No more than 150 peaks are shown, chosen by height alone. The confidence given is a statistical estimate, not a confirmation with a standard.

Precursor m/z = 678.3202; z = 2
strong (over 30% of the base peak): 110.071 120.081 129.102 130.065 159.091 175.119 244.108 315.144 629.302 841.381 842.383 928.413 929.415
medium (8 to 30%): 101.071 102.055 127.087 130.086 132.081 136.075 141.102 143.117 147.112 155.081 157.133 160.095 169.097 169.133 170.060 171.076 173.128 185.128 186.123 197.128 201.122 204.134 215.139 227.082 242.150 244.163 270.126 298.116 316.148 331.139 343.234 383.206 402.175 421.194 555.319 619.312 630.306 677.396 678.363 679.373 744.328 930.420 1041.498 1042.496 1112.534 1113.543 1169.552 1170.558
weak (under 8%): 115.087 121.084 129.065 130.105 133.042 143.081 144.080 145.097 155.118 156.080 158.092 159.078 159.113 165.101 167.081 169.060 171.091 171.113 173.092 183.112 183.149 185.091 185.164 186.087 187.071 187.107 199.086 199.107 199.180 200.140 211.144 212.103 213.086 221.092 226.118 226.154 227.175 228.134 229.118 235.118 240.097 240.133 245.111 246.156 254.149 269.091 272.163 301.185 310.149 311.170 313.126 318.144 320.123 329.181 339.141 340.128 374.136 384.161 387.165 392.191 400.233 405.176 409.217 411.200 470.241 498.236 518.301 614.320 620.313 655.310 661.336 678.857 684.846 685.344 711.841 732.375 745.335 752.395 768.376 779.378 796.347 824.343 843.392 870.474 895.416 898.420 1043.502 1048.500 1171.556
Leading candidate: WGALSPDGYYAR, probability 99%
Modifications: none
Calculated mass: 1354.6306 Da
Intensity explained: 51%
Source protein: Procollagen-lysine,2-oxoglutarate 5-dioxygenase 2 (PLOD2, O00469)
Protein positions: 429-440
Protein's organism: Homo sapiens
Precursor neutral mass: 1354.626 Da
Order taken from the database: G8-Y9
Peak identities: 101.07 is internal GA-CO; 129.07 is internal GA; 136.08 is imm Y; 157.13 is internal AL-CO; 158.09 is y1-NH3; 159.09 is imm W; 160.10 is imm W iso1; 167.08 is internal SP-H2O; 173.13 is internal LS-CO; 175.12 is y1; 183.11 is internal LS-H2O; 185.09 is internal SP; 185.13 is internal AL; 201.12 is internal LS; 213.09 is internal PD; 221.09 is internal GY; 242.15 is internal GAL; 244.11 is b2; 245.11 is b2 iso1; 246.16 is y2; 315.14 is b3; 316.15 is b3 iso1; 329.18 is internal GALS; 392.19 is y3-NH3; 409.22 is y3; 421.19 is y7++; 629.30 is y5; 630.31 is y5 iso1; 744.33 is y6; 745.34 is y6 iso1; 841.38 is y7; 842.38 is y7 iso1; 843.39 is y7 iso2; 928.41 is y8; 929.42 is y8 iso1; 930.42 is y8 iso2; 1041.50 is y9; 1042.50 is y9 iso1; 1043.50 is y9 iso2; 1112.53 is y10; 1113.54 is y10 iso1; 1169.55 is y11; 1170.56 is y11 iso1; 1171.56 is y11 iso2

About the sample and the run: The sample derives from Homo sapiens. The sample: run type: fraction series; strain: MHCC97H; material: cells; health: hepatocellular carcinoma; method: Q Exactive, data-dependent LC-MS/MS. Fragmentation used: HCD.